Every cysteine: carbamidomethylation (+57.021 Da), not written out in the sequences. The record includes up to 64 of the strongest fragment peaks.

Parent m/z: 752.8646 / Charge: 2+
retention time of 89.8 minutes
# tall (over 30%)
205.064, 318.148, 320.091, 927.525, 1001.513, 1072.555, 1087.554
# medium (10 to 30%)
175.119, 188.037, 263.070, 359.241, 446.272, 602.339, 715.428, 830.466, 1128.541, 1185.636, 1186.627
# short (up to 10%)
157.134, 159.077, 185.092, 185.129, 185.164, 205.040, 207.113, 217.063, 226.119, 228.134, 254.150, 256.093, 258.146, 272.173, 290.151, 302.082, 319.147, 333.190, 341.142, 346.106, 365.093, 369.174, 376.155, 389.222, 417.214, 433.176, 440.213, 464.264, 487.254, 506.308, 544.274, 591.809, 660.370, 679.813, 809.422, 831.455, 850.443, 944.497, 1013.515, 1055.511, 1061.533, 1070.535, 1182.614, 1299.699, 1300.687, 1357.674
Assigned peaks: {"LA-CO internal": 157.134, "y1+": 175.119, "LA internal": 185.129, "b2+": 205.064, "b3-CH4SO+": 256.093, "b3-H2O+": 302.082, "b3+": 320.091, "y3+": 359.241, "b4-CH4SO+": 369.174, "b4+": 433.176, "b5-CH4SO+": 440.213, "y5+": 602.339, "y6+": 715.428, "y8+": 944.497, "y9+": 1001.513, "y10+": 1072.555, "y11+": 1185.636, "y13+": 1357.674}
Sequence: M[Oxidation]GDLAGNDIGWAIR
Match confidence: near certain
Modifications: oxidation on M1
Chemical formula: C64H101N19O21S
Theoretical neutral mass: 1503.7140 Da
Intensity explained: 47%
Backbone bonds with an ion: 10 of 13
Protein match: Fused 3-hydroxybutyryl-CoA epimerase and delta(3)-cis-delta(2)-trans-enoyl-CoA isomerase and enoyl-CoA hydratase 3-hydroxyacyl-CoA dehydrogenase (fadB, Q1LM92)
Residues: 518-531
Species: Cupriavidus metallidurans
Neutral mass: 1503.715 Da
Residues whose order the peaks leave open: N7-D8, G10-W11, A12-I13

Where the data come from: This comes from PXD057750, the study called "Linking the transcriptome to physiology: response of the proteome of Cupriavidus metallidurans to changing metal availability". Material from Cupriavidus metallidurans CH34 was analysed. Sample conditions: medium: Tris-buffered mineral salt medium with sodium gluconate. Enzymatic digestion was performed using trypsin. Instrument: Orbitrap Exploris 480 (fragmentation by HCD).